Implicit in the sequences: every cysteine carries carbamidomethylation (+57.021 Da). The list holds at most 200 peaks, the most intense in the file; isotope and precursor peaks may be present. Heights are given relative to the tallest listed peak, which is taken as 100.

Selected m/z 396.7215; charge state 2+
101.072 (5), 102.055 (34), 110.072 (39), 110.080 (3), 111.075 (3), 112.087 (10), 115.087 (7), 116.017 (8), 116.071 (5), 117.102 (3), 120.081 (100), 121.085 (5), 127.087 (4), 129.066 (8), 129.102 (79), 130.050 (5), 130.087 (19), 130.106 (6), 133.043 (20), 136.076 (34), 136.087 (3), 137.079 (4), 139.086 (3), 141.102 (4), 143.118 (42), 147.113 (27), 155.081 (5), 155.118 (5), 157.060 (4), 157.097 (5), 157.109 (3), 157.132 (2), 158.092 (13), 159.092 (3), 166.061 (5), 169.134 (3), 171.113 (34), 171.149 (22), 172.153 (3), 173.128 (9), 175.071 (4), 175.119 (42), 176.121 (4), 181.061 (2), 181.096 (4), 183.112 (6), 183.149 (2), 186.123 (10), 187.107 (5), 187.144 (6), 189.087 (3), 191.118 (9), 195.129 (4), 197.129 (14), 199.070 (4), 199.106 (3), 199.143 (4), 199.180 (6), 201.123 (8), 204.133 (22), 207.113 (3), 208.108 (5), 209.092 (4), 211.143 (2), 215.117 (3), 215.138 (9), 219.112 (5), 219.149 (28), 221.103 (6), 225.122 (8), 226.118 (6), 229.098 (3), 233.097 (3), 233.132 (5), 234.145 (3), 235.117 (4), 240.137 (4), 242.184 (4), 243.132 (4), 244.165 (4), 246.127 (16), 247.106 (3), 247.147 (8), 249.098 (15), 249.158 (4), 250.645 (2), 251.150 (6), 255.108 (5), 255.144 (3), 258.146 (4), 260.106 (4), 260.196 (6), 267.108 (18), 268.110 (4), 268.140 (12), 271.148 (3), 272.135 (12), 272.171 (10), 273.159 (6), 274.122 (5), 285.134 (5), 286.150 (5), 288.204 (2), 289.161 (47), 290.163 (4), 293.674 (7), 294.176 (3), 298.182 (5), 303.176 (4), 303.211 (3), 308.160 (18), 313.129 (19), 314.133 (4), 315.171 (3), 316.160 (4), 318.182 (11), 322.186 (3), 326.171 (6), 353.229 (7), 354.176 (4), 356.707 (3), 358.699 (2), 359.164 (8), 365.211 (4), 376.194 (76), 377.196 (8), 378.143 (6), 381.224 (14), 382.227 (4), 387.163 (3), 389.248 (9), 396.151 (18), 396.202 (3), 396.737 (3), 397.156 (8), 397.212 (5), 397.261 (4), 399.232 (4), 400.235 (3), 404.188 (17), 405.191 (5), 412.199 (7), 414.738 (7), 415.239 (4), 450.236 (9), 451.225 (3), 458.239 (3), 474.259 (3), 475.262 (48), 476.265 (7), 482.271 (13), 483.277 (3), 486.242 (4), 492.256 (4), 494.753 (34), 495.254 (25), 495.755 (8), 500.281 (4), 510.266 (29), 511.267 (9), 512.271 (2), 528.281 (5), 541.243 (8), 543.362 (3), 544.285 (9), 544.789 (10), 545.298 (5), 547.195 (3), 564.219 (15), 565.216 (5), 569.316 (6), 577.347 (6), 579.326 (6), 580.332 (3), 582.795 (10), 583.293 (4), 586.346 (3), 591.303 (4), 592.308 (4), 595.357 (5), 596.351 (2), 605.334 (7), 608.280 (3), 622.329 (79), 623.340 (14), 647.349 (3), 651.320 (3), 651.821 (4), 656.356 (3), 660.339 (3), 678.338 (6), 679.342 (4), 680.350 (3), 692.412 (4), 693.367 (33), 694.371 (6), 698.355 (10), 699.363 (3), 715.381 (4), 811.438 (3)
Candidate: VAFVSGGR
Match probability: 0.99
Modifications: none
Calculated mass: 791.4290 Da
Precursor error: -0.7 ppm
Bonds covered: 6 of 7
Protein match: Kalirin (Kalrn, A2CG49)
Order not fixed by the main ion series: none
Peak identities:
ion	m/z
imm(F)	120.081
y6	622.329
y4	376.194
y5	475.262
y3	289.161
a2	143.118
y1	175.119
b2	171.113
y7	693.367
y1-NH3	158.092
y3-NH3	272.135
b3	318.182
imm(R-NH3)	112.087
y4-NH3	359.164
y4 13C	377.196
y5 13C	476.265
y7 13C	694.371
imm(F) 13C	121.085
y3 13C	290.163
y1 13C	176.121
y1-H2O	157.109
y5-NH3	458.239
y2-NH3	215.117

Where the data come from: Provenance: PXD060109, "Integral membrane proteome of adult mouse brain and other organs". Origin (species): Mus musculus. Recorded for this sample: genotype: wild type; material: forebrain; extract: integral membrane fraction (carbonate-extracted); time: adult. Protease for the digest: trypsin.